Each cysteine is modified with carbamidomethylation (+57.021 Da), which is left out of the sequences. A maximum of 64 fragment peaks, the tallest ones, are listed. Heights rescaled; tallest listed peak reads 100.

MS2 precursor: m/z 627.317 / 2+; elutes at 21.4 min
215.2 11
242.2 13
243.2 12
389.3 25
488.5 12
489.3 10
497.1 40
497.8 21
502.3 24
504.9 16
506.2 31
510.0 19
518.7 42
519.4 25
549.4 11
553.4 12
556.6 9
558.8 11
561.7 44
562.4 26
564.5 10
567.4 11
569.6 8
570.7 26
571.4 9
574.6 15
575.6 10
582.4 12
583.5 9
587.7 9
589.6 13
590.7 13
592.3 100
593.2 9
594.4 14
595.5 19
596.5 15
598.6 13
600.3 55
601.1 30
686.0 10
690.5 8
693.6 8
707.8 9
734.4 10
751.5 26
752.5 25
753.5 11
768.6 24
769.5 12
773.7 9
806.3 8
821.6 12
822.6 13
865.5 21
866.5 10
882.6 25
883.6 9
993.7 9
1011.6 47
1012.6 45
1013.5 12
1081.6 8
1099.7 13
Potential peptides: {"LEENHELFSK(+8)": "99%"}
PTMs: a heavy SILAC label on K10 | Molecular formula: C49[13C]6H84N12[15N]2O19 | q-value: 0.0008 | Source protein: Gamma-adducin (Add3, Q9QYB5) | Location: 608-617 | Species: Mus musculus | Order taken from the database: L1-E2, H5-E6
Peak assignments: 215.2 = a2 | 242.2 = y2 | 389.3 = y3 | 502.3 = y4 | 506.2 = y8²⁺ | 734.4 = b6-H2O | 768.6 = y6 | 769.5 = y6 M+1 | 865.5 = b7 | 866.5 = b7 M+1 | 882.6 = y7 | 883.6 = y7 M+1 | 1011.6 = y8 | 1081.6 = b9-H2O | 1099.7 = b9

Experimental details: The biological material was derived from Mus musculus. Sample conditions: material: embryonic stem cells; silac mix: empty vector IP (light) vs Tet1 FLAG IP (heavy). Protein cleavage by trypsin. Run on LTQ Orbitrap Velos, fragmented with CID. Fragments were measured at unit resolution, so match them within 0.5 m/z.